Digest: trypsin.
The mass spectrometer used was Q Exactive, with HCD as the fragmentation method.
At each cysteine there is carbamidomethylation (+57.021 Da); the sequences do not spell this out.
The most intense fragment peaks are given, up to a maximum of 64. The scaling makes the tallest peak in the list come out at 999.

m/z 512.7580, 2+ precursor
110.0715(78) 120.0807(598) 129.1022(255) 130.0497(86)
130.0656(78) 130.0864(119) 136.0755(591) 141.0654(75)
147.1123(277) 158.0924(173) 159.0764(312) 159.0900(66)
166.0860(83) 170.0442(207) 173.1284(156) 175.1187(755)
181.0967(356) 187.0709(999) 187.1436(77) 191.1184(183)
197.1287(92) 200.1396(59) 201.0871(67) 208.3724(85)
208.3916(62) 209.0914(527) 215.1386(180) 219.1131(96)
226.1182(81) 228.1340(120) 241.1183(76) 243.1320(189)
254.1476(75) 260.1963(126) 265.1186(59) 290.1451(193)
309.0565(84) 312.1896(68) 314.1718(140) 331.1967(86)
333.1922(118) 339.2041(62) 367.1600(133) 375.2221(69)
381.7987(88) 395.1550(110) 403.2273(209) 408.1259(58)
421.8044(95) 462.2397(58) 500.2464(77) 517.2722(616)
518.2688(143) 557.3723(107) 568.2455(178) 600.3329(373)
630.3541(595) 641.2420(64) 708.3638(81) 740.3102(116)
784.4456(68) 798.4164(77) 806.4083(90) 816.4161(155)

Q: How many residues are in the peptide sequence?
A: Residue count: 9.

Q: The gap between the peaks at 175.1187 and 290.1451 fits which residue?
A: The residue mass of aspartate (D) is 115.0269, which matches the gap of 115.0264.

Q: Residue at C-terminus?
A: Arginine, written R.

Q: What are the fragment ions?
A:
m/z 175.1187: y_1
m/z 290.1451: y_2
m/z 403.2273: y_3
m/z 517.2722: y_4
m/z 630.3541: y_5
m/z 816.4161: y_7
m/z 209.0914: b_2
m/z 395.1550: b_4
m/z 158.0924: y_1-NH3
m/z 500.2464: y_4-NH3
m/z 798.4164: y_7-H2O
m/z 181.0967: a_2
m/z 367.1600: a_4

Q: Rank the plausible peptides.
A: [Gln->pyro-Glu]-QPGELNIDR 99%

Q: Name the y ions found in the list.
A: y1, y2, y3, y4, y5 and y7.

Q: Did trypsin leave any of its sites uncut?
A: None were missed.